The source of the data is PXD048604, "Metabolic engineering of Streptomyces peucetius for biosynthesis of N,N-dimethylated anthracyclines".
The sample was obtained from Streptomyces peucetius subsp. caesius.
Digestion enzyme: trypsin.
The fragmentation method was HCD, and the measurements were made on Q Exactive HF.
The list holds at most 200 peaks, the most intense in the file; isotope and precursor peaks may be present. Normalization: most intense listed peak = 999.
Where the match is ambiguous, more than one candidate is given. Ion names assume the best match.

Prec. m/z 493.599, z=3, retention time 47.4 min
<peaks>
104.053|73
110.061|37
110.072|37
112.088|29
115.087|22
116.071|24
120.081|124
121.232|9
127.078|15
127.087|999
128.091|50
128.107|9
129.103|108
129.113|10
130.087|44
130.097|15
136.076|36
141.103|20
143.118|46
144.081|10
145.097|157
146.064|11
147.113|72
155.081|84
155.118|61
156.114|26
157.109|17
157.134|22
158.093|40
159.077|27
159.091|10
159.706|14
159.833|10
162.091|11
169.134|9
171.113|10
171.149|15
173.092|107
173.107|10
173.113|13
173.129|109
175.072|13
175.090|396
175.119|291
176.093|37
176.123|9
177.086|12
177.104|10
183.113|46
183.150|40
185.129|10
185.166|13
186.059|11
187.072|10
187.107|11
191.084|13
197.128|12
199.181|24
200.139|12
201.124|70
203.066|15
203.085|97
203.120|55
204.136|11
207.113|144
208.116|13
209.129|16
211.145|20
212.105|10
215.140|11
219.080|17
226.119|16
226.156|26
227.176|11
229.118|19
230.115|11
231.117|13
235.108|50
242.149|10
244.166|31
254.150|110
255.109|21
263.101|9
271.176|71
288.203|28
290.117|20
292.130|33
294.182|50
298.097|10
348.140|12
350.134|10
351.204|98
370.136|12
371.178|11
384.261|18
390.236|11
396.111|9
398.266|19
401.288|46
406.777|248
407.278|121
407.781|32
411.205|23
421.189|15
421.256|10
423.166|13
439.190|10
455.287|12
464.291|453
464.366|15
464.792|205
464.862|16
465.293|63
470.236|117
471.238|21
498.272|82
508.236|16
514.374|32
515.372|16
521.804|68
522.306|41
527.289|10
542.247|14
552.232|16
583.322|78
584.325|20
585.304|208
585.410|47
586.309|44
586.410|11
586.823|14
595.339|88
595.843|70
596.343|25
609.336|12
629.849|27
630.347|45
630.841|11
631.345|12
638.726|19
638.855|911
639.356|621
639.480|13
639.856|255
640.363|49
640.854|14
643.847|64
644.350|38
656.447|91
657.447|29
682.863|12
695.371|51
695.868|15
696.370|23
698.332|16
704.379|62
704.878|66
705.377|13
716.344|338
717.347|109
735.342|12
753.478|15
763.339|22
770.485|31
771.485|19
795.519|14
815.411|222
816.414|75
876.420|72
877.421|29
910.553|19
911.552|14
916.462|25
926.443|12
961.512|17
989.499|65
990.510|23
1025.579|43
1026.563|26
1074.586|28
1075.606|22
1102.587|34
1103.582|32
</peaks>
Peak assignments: 104.053 immonium M, 112.088 immonium R-17, 120.081 immonium F, 129.113 immonium R, 157.109 y1-18, 157.134 internal AI-28, 158.093 y1-17, 175.090 a2, 175.119 y1, 176.093 a2 13C, 176.123 y1 13C, 185.129 internal AI, 191.084 internal MS-28, 199.181 internal II-28, 203.085 b2, 207.113 internal SF-28, 208.116 internal SF-28 13C, 219.080 internal MS, 227.176 internal II, 235.108 internal SF, 263.101 internal FD, 271.176 y2-17, 288.203 y2, 290.117 b3, 350.134 internal SFD, 384.261 y3-17, 398.266 y7-17^2, 401.288 y3, 406.777 y7^2, 407.278 y7^2 13C, 407.781 y7^2 13C2, 455.287 y8-18^2, 464.291 y8^2, 464.792 y8^2 13C, 465.293 y8^2 13C2, 514.374 y4, 515.372 y4 13C, 521.804 y9^2, 522.306 y9^2 13C, 585.410 y5, 586.410 y5 13C, 586.823 y10-17^2, 595.339 y10^2, 595.843 y10^2 13C, 596.343 y10^2 13C2, 629.849 y11-18^2, 630.347 y11-17^2, 638.855 y11^2, 639.356 y11^2 13C, 639.856 y11^2 13C2, 640.363 y11^2 13C3, 656.447 y6, 657.447 y6 13C, 695.371 y12-18^2, 695.868 y12-18^2 13C, 696.370 y12-18^2 13C2, 704.379 y12^2, 704.878 y12^2 13C, 705.377 y12^2 13C2, 795.519 y7-17, 910.553 y8-17, 911.552 y8-17 13C, 1025.579 y9-17
Hits:
1. AMSFDDRAAIILR | 99%
PTMs: none
Monoisotopic mass: 1477.7711 Da
Explained intensity: 51%
Protein: L-glutamate gamma-semialdehyde dehydrogenase (pruA, A0ABY6IC57)
Protein positions: 97-109
Protein's organism: Streptomyces peucetius
Neutral mass: 1477.775 Da
Order not fixed by the main ion series: none